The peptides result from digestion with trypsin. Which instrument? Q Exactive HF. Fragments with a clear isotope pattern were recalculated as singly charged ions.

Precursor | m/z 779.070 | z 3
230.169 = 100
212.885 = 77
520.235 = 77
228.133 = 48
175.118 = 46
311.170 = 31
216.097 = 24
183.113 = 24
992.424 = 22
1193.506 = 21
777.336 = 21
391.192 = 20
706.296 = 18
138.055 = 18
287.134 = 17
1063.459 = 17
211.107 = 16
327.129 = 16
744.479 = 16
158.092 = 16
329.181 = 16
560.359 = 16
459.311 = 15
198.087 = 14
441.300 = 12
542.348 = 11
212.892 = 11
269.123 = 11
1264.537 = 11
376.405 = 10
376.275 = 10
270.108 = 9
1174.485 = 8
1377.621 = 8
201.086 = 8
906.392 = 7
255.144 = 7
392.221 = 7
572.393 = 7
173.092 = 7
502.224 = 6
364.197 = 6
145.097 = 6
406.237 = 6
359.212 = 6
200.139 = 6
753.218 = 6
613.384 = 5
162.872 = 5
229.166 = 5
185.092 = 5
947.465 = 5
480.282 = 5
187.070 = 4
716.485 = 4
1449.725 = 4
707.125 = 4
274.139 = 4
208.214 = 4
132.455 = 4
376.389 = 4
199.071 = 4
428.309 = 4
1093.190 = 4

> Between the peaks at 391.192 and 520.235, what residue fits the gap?
They sit 129.043 apart, and that matches glutamate (E) (residue mass 129.043).

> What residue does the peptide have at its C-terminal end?
Arginine, symbol R.

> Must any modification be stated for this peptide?
Yes. To be listed: a TMT 6/10/11-plex tag on K7.

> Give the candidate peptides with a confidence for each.
* LNTATTK[TMT6plex]LAEASQAADESER (prob. 0.99)

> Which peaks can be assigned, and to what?
145.097: internal-TA-CO
158.092: y1-NH3
173.092: internal-TA
175.118: y1
187.070: internal-AD
198.087: internal-NT-H2O
200.139: a2
201.086: internal-AE
211.107: b2-NH3
216.097: internal-NT
228.133: b2
230.169: whole tag
274.139: internal-TAT
287.134: y2-NH3
311.170: b3-H2O
329.181: b3
391.192: y3
441.300: internal-TK[TMT6plex]-H2O
459.311: internal-TK[TMT6plex]
502.224: y4-H2O
520.235: y4
542.348: internal-TTK[TMT6plex]-H2O
560.359: internal-TTK[TMT6plex]
572.393: internal-TK[TMT6plex]L
706.296: y6
777.336: y7
992.424: y9
1063.459: y10
1174.485: y11-H2O

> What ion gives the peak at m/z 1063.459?
You are looking at y10 at m/z 1063.459, which corresponds to the last 10 residues (ASQAADESER), charge 1+.